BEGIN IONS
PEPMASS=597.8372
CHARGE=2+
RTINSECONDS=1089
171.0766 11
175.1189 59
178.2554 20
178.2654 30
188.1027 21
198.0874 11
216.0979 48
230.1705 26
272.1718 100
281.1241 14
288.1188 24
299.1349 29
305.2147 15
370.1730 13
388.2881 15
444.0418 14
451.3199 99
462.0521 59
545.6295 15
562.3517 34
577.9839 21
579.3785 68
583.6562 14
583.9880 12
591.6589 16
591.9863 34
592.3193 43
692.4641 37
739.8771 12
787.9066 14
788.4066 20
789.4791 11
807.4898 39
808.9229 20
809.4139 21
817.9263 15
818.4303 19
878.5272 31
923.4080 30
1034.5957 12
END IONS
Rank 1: NTTADLQK[TMTpro] (prob. 99%)
Molecular formula: C44[13C]7H88N12[15N]2O18
Calculated monoisotopic mass: 1193.6577 Da
Explained intensity: 42%
Bond coverage: 6 of 7
Protein match: Hepatoma-derived growth factor-related protein 3 (Hdgfl3, Q9JMG7)
Residues: 190-197
Observed mass: 1193.660 Da
Stretches of unproven order: N1-T2
What each peak is:
m/z 451.3199: y1
m/z 579.3785: y2
m/z 216.0979: b2
m/z 807.4898: y4
m/z 692.4641: y3
m/z 562.3517: y2-NH3
m/z 878.5272: y5
m/z 299.1349: b3-H2O
m/z 288.1188: int. TAD
m/z 188.1027: a2
m/z 305.2147: intact tag
m/z 370.1730: b4-H2O
m/z 789.4791: y4-H2O
m/z 198.0874: b2-H2O

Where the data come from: Origin (species): Mus musculus. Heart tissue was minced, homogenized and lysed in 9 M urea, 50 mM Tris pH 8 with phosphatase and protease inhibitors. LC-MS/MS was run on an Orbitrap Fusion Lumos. Experimental condition: material: heart. Protein digestion was performed with trypsin. Instrument: Orbitrap Fusion Lumos (fragmentation by HCD).